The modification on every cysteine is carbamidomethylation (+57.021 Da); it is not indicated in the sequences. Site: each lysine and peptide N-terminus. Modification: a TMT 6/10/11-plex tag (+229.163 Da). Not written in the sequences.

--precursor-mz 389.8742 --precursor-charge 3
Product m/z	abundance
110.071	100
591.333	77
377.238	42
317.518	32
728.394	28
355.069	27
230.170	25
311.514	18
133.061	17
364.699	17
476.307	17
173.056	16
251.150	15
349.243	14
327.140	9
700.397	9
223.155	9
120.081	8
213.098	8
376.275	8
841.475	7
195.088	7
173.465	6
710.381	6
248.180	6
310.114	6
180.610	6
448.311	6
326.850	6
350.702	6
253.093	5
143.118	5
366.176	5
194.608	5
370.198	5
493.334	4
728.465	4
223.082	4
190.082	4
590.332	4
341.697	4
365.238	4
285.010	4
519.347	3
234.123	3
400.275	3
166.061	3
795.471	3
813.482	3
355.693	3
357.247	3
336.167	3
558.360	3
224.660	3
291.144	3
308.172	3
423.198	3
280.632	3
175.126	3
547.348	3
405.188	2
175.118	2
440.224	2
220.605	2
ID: FVDHLHGN
Estimated confidence: 0.99
Lower-ranked matches: none
Precursor error: -2.4 ppm; Share of listed intensity explained: 69%; Bond coverage: 7 of 7; Protein's organism: Chaetomium thermophilum; Residues the ladder does not order: none
Fragment ions: 133.06 [y1+] | 190.08 [y2+] | 327.14 [y3+] | 440.22 [y4+] | 377.24 [b1+] | 476.31 [b2+] | 591.33 [b3+] | 728.39 [b4+] | 364.70 [b4++] | 841.48 [b5+] | 173.06 [y2-NH3+] | 310.11 [y3-NH3+] | 423.20 [y4-NH3+] | 280.63 [y5-NH3++] | 710.38 [b4-H2O+] | 355.69 [b4-H2O++] | 349.24 [a1+] | 448.31 [a2+] | 700.40 [a4+] | 813.48 [a5+] | 195.09 [HG internal] | 223.16 [HL-CO internal] | 251.15 [HL internal] | 253.09 [DH internal] | 308.17 [LHG internal] | 366.18 [DHL internal] | 110.07 [immonium H] | 120.08 [immonium F] | 230.17 [cleaved tag]

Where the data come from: Organism(s): Thermochaetoides thermophila. Sample details: strain: CGMCC 3.17990; material: mycelium; medium: CCM medium; time: 3 days growth; temperature: 30, 50 and 55 °C mixed in one TMT set; fraction: 15. The proteins underwent trypsin digestion. Peptides were fragmented with HCD and the spectra were recorded on Q Exactive Plus.